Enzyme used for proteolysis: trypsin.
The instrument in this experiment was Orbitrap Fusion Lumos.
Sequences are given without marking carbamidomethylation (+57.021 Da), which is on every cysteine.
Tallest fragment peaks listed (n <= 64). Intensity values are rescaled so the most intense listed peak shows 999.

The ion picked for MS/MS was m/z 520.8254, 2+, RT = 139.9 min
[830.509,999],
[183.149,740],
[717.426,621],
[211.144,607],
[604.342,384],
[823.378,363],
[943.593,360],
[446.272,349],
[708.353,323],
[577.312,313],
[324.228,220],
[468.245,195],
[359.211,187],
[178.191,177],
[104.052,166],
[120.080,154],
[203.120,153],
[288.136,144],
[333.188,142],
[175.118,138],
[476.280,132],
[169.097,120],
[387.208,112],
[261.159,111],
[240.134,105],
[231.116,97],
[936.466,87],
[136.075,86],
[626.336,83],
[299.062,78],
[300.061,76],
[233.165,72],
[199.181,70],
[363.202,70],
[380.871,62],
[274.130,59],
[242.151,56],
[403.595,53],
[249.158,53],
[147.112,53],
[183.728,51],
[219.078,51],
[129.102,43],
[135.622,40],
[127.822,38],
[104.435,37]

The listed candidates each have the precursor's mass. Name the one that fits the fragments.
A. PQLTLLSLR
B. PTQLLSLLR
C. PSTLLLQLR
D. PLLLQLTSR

Candidate D.

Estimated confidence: firm, 99%
Matched peaks:
  830.509 y7+
  183.149 a2+
  717.426 y6+
  211.144 b2+
  604.342 y5+
  943.593 y8+
  324.228 b3+
  359.211 y6++
  175.118 y1+
  476.280 y4+
  363.202 y3+
  242.151 internal LQ